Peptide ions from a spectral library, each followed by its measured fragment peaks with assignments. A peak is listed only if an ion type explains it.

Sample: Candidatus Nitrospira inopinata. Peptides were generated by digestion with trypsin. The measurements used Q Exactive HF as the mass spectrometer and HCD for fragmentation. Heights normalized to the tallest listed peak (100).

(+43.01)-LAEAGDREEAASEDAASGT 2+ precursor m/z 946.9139
Masse 157.098 Int. 39 "b1"
Masse 159.077 Int. 77 "y2-H2O"
Masse 177.087 Int. 10 "y2"
Masse 187.072 Int. 13 "DA internal"
Masse 201.088 Int. 17 "AE internal"
Masse 217.082 Int. 19 "SE internal"
Masse 228.135 Int. 40 "b2"
Masse 230.114 Int. 9 "AAS internal"
Masse 245.077 Int. 10 "ED internal"
Masse 246.109 Int. 100 "y3-H2O"
Masse 258.109 Int. 12 "EAG internal"
Masse 264.120 Int. 9 "y3"
Masse 317.146 Int. 35 "y4-H2O"
Masse 332.109 Int. 50 "SED internal"
Masse 357.177 Int. 40 "b3"
Masse 403.147 Int. 32 "ASED internal"
Masse 428.214 Int. 20 "b4"
Masse 507.729 Int. 9 "b9^2+"
Masse 543.246 Int. 24 "b10^2+"
Masse 578.766 Int. 10 "b11^2+"
Masse 756.367 Int. 12 "b7"
Masse 885.410 Int. 14 "b8"
Masse 997.425 Int. 12 "b9-NH3"
Masse 1014.449 Int. 49 "b9"
Masse 1068.461 Int. 11 "b10-NH3"
Masse 1085.487 Int. 47 "b10"
Masse 1128.531 Int. 11 "a11"
Masse 1139.499 Int. 19 "b11-NH3"
Masse 1156.525 Int. 80 "b11"
Masse 1226.538 Int. 9 "b12-NH3"
Masse 1243.559 Int. 19 "b12"
Masse 1372.599 Int. 17 "b13"
Masse 1470.603 Int. 23 "b14-NH3"
Masse 1487.628 Int. 28 "b14"
Masse 1541.639 Int. 13 "b15-NH3"
Masse 1558.673 Int. 20 "b15"
Masse 1612.670 Int. 14 "b16-NH3"
Masse 1629.702 Int. 17 "b16"
Chance of being right: 0.90

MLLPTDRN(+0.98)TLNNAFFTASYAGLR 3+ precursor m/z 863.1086
Masse 217.138 Int. 100 "a2"
Masse 229.094 Int. 4 "NN internal"
Masse 245.133 Int. 89 "b2"
Masse 300.131 Int. 4 "NNA internal"
Masse 345.225 Int. 8 "y3"
Masse 358.217 Int. 16 "b3"
Masse 416.263 Int. 8 "y4"
Masse 470.237 Int. 5 "PTDR internal"
Masse 579.327 Int. 12 "y5"
Masse 585.264 Int. 23 "PTDRN(+0.98) internal"
Masse 666.358 Int. 34 "y6"
Masse 728.369 Int. 5 "b13^2+"
Masse 737.396 Int. 42 "y7"
Masse 838.444 Int. 69 "y8"
Masse 942.473 Int. 7 "b8"
Masse 958.988 Int. 8 "y17^2+"
Masse 967.505 Int. 4 "y9-H2O"
Masse 985.512 Int. 75 "y9"
Masse 1043.522 Int. 5 "b9"
Masse 1106.544 Int. 7 "y20-H2O^2+"
Masse 1107.042 Int. 15 "y20-NH3^2+"
Masse 1114.573 Int. 4 "y10-H2O"
Masse 1115.552 Int. 76 "y20^2+"
Masse 1132.582 Int. 50 "y10"
Masse 1156.608 Int. 6 "b10"
Masse 1163.585 Int. 4 "y21-NH3^2+"
Masse 1172.093 Int. 17 "y21^2+"
Masse 1203.619 Int. 11 "y11"
Masse 1270.651 Int. 6 "b11"
Masse 1317.665 Int. 5 "y12"
Masse 1384.692 Int. 3 "b12"
Masse 1427.734 Int. 6 "a13"
Masse 1455.730 Int. 8 "b13"
Masse 1602.800 Int. 4 "b14"
Masse 1645.837 Int. 14 "y15"
Chance of being right: 0.99